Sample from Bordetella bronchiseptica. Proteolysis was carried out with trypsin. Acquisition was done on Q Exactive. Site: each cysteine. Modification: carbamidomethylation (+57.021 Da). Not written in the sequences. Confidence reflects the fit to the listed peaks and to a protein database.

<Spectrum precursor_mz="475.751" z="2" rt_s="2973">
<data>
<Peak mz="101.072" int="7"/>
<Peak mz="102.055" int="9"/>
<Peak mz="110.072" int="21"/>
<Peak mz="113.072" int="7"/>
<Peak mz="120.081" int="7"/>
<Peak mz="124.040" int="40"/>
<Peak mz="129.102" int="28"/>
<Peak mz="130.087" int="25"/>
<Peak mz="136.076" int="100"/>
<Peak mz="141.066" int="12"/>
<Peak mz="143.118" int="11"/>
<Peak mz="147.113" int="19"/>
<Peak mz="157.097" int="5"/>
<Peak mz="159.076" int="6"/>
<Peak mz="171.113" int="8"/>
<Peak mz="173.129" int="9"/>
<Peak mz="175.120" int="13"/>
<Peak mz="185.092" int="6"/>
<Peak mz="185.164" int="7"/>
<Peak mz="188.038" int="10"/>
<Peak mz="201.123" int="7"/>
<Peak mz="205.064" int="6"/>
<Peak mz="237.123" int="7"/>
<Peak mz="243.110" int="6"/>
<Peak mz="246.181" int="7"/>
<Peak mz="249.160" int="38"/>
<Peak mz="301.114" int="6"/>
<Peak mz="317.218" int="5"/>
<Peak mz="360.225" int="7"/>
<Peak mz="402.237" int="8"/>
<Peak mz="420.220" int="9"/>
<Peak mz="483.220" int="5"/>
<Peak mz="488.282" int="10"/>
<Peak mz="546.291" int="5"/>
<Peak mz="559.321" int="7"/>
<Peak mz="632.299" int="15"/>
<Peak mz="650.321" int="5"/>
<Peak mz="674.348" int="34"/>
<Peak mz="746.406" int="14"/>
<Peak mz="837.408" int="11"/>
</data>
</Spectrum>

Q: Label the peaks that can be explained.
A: 147.11 -> y1 +K | 246.18 -> y2 +V | 360.23 -> y3 +N | 488.28 -> y5 +GA | 674.35 -> y7 +GE | 837.41 -> y8 +Y | 129.10 -> y1-H2O | 130.09 -> y1-NH3 | 249.16 -> a2 | 243.11 -> internal GAN | 102.06 -> Imm-E | 136.08 -> Imm-Y

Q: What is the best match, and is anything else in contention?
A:
1. LYGEGANVK | confident, 99%

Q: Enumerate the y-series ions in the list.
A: y1, y2, y3, y5, y7 and y8.

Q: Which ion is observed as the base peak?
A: You are looking at Imm-Y at m/z 136.076, which corresponds to the immonium ion of tyrosine.